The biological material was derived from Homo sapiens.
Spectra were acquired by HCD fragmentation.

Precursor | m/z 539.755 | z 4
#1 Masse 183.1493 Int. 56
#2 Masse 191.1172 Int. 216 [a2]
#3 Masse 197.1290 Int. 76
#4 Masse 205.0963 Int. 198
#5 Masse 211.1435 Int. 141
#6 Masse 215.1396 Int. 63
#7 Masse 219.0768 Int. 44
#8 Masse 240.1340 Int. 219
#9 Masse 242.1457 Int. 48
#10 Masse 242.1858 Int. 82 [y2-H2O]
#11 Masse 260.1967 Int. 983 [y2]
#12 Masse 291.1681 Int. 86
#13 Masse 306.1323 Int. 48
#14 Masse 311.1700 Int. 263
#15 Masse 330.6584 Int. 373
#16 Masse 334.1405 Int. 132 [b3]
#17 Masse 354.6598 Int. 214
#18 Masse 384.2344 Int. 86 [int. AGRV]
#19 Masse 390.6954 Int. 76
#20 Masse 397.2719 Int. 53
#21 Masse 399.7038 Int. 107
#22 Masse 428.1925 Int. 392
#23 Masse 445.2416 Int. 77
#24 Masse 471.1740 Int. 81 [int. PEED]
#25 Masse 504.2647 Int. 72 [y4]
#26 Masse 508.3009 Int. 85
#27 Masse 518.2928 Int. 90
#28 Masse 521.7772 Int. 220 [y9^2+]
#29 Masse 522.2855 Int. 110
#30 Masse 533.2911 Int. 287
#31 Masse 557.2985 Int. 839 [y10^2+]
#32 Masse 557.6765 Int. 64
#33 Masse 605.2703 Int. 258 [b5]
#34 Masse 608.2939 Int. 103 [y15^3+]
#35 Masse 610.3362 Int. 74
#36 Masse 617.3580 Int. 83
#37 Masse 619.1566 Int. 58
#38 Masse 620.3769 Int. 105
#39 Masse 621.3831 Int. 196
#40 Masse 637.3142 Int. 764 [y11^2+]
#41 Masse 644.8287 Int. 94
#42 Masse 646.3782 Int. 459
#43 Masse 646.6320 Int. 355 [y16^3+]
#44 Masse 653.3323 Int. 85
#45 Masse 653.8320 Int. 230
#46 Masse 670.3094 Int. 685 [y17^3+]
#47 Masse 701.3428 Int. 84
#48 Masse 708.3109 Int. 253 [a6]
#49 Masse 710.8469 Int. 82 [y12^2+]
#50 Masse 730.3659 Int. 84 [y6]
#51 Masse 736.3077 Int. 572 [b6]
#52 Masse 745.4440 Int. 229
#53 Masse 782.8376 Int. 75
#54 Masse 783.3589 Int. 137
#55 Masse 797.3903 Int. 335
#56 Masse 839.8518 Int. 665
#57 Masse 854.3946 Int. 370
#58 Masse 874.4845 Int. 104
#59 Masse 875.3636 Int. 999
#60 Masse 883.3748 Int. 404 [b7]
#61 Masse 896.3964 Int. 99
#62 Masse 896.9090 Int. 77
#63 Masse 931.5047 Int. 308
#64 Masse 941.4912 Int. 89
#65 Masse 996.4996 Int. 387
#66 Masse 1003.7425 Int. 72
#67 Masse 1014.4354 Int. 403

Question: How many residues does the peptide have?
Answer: 18 residues in total.

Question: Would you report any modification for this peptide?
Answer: Yes, this peptide carries carbamidomethylation on C8.

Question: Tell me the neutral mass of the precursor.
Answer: Using (m/z − 1.00728) × 4, the mass is 2154.991 Da.

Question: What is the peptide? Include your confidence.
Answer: FADRDMFC[+57.0215]AGRVPEEDLK
Chance of being right: 0.99

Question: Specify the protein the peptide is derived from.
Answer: T-complex protein 1 subunit eta (CCT7, Q99832), residues 303 to 320.